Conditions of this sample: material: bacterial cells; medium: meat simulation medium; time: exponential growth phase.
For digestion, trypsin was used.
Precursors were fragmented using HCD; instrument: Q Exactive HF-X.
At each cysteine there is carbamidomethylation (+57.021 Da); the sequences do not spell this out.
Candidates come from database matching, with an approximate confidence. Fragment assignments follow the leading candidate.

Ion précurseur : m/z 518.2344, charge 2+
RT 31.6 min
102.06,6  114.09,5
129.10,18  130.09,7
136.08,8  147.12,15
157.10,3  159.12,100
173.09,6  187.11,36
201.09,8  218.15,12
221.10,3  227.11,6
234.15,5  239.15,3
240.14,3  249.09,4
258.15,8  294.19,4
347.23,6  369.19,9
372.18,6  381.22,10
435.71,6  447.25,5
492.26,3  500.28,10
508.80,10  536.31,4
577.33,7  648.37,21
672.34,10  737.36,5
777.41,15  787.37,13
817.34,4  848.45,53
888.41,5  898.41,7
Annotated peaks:
  129.10 y1-18
  130.09 y1-17
  136.08 Y immonium
  147.12 y1
  221.10 a2
  249.09 b2
  294.19 y2
  381.22 y3
  435.71 y7-18^2
  492.26 y4-17
  672.34 y5
  787.37 y6
Match: M(+15.99)TDYQSFK
Conf.: high
Elemental formula: C45H66N10O16S | Calculated monoisotopic mass: 1034.4379 Da | Precursor error: +15.8 ppm | Bond coverage: 5 of 7 | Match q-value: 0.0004 | Protein's organism: Brochothrix thermosphacta | Measured neutral mass: 1034.454 Da | Stretches of unproven order: M1-T2, Y4-Q5